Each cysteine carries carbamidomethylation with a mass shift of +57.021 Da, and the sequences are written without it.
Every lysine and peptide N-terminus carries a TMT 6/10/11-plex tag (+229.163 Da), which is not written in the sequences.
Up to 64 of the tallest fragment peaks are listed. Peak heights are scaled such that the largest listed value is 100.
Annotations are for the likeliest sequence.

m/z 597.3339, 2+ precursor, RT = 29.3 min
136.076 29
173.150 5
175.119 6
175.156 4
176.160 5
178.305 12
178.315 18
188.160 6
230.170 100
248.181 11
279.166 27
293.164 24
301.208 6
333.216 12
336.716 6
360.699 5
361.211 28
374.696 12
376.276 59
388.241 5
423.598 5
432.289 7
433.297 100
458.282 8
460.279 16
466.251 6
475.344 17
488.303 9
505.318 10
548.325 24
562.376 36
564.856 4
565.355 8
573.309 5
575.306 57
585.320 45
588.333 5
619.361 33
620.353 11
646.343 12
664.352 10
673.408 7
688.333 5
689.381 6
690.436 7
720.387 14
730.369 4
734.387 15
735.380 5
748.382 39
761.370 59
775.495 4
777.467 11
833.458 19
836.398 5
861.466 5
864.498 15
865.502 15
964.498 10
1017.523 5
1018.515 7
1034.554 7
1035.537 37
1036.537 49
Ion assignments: 230.170 whole tag, 333.216 a1+, 361.211 b1+, 376.276 y1+, 432.289 a2+, 433.297 y2+, 460.279 b2+, 548.325 y3+, 575.306 b3+, 588.333 p-H2O++, 619.361 y4+, 646.343 b4+, 734.387 y5+, 761.370 b5+, 833.458 y6+
ID: MVDAN[Deamidated]GK
Certainty: 0.99
Could also be: none in contention
Modified residues: deamidation on N5 | Monoisotopic mass: 1192.6528 Da | Mass error: +0.4 ppm | Intensity explained: 47% | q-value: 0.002 | Neutral mass: 1192.653 Da | Order taken from the database: none

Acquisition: The sample was sourced from Arabidopsis thaliana. Recorded for this sample: strain: Col-4; material: seedlings; genotype: wild type; medium: half-strength Murashige and Skoog, 1% sucrose, agar; fraction: 5. Digested with trypsin. Instrument: Orbitrap Fusion Lumos (fragmentation by HCD).